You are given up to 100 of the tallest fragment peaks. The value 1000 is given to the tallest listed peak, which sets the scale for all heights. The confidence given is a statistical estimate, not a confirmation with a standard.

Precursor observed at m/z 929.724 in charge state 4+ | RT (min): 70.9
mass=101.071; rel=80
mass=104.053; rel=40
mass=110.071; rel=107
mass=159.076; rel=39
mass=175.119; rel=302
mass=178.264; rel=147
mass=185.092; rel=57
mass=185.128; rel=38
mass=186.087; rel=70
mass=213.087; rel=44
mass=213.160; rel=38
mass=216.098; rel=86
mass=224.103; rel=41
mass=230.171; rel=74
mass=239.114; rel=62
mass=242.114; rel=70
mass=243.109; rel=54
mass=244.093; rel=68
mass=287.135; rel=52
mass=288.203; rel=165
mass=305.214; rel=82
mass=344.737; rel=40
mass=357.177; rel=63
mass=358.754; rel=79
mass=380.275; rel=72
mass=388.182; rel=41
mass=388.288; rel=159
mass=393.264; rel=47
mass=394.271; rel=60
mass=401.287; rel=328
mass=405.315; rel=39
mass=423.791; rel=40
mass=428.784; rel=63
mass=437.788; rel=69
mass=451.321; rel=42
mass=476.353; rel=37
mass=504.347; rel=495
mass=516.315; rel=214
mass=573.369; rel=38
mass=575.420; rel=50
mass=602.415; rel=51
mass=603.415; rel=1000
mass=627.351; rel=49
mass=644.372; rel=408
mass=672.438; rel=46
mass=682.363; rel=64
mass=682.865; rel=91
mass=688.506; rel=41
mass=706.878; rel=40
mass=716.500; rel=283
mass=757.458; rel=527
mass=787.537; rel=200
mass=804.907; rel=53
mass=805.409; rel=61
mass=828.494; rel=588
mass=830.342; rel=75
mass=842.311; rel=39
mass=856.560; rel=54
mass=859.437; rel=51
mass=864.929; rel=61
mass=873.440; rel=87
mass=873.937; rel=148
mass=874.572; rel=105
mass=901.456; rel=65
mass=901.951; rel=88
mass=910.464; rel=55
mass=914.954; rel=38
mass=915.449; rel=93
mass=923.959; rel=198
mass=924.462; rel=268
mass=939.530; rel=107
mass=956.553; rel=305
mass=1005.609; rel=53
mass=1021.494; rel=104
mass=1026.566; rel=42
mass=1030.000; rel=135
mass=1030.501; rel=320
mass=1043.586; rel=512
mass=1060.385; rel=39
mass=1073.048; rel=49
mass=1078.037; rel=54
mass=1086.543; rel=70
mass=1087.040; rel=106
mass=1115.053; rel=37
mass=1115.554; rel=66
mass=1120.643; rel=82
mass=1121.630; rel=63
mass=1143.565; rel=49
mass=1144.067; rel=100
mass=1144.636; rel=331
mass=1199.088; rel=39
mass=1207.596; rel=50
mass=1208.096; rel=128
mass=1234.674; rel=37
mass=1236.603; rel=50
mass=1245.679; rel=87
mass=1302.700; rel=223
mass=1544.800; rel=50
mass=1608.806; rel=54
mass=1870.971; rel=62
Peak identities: 175.119 y1, 288.203 y2, 401.287 y3, 516.315 y4, 644.372 y5, 757.458 y6, 828.494 y7, 956.553 y8, 1043.586 y9, 1144.636 y10, 1245.679 y11, 1302.700 y12, 1544.800 y15, 504.347 b2, 603.415 b3, 716.500 b4, 358.754 b4^2+, 787.537 b5, 394.271 b5^2+, 874.572 b6, 437.788 b6^2+, 1005.609 b7, 1120.643 b8, 1234.674 b9, 682.363 b10^2+, 1608.806 b12, 804.907 b12^2+, 873.440 b13^2+, 923.959 b14^2+, 1030.000 b16^2+, 1086.543 b17^2+, 1115.053 b18^2+, 1143.565 b19^2+, 1207.596 b20^2+, 627.351 y5-NH3, 939.530 y8-NH3, 1026.566 y9-NH3, 706.878 y13-H2O^2+, 856.560 b6-H2O, 428.784 b6-H2O^2+, 864.929 b13-NH3^2+, 914.954 b14-H2O^2+, 915.449 b14-NH3^2+, 1021.494 b16-NH3^2+, 1078.037 b17-NH3^2+, 1199.088 b20-NH3^2+, 405.315 a1, 476.353 a2, 575.420 a3, 688.506 a4, 159.076 int AS, 185.092 int PD-CO, 185.128 int LA, 186.087 int GQ, 213.087 int PD, 213.160 int VL, 216.098 int SQ, 239.114 int HT, 243.109 int GGQ, 244.093 int NE, 287.135 int QGT, 357.177 int IQD, 388.182 int QGTT, 101.071 imm(Q), 104.053 imm(M), 110.071 imm(H), 305.214 tag ion, 682.865 b10^2+ 13C, 805.409 b12^2+ 13C, 873.937 b13^2+ 13C, 924.462 b14^2+ 13C, 1030.501 b16^2+ 13C, 1087.040 b17^2+ 13C, 1115.554 b18^2+ 13C, 1144.067 b19^2+ 13C, 1208.096 b20^2+ 13C
Assignment: K(tmtpro)AVLASMDNENMHTPDIGGQGTTSQAIQDIIR (99%)
Molecular formula: C149[13C]7H260N44[15N]2O54S2 | Intensity explained: 87% | Protein match: Isocitrate dehydrogenase [NAD] subunit gamma 1, mitochondrial (Idh3g, P70404) | Precursor neutral mass: 3714.867 Da | Order taken from the database: K1-A2, N11-M12, P15-D16

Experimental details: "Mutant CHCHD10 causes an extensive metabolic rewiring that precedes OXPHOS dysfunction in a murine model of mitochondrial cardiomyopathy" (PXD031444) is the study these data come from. Sample organism: Mus musculus. Experimental condition: material: heart. Enzyme used for proteolysis: trypsin. Spectra were recorded on Orbitrap Fusion Lumos using HCD fragmentation.